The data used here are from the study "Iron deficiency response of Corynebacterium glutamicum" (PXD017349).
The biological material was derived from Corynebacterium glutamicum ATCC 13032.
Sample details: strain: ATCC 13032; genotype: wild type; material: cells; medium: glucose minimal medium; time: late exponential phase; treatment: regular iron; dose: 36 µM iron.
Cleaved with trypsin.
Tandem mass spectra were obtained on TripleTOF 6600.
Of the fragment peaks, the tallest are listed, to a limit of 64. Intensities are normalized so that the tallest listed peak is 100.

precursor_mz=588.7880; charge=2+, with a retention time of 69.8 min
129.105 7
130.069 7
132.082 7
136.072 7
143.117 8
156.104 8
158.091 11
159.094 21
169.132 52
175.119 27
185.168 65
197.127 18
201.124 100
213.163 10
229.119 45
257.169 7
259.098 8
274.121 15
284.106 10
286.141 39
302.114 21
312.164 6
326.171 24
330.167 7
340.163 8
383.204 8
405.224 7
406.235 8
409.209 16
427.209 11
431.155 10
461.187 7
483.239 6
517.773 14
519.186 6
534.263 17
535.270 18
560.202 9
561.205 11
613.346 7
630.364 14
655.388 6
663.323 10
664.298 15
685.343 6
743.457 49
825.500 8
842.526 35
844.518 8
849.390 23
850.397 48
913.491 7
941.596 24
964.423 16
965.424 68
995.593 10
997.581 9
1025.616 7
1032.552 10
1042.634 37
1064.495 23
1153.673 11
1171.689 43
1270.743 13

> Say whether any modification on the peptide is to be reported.
The answer is no.

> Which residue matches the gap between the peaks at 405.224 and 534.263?
Between the peaks lies a gap of 129.039, matching glutamate (E), for which the residue mass is 129.043.

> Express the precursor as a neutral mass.
The calculation (m/z − 1.00728) × 2 returns 1175.561 Da.

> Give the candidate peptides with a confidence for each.
IVDWEEMVR (confidence 0.99)

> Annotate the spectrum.
y1 175.119, y3 405.224, y4 534.263, y5 663.323, y6 849.390, y7 964.423, b2 213.163, y1-NH3 158.091, a2 185.168, immonium W 159.094